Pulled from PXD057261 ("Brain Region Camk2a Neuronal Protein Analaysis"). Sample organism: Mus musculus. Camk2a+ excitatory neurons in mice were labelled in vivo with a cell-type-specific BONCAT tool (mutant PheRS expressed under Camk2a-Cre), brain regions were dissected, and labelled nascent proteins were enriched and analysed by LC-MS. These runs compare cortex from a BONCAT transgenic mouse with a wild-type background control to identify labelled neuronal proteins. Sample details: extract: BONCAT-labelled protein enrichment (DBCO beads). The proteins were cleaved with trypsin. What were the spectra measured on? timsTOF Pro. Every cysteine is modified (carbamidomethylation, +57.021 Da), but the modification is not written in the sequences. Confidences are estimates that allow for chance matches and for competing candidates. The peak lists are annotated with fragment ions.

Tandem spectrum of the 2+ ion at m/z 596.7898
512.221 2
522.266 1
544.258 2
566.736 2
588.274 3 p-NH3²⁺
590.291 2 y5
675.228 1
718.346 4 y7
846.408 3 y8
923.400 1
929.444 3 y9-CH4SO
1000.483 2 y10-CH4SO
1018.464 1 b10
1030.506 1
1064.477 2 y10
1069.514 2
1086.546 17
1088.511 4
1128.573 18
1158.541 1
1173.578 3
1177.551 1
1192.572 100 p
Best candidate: KAM[Oxidation]QGAGTQER 90%
PTMs: oxidation on M3 | Mass error: -1.3 ppm | Intensity explained: 68% | Bonds covered: 5 of 10 | Observed mass: 1191.565 Da | Order taken from the database: A2-M3, G5-A6, G7-E10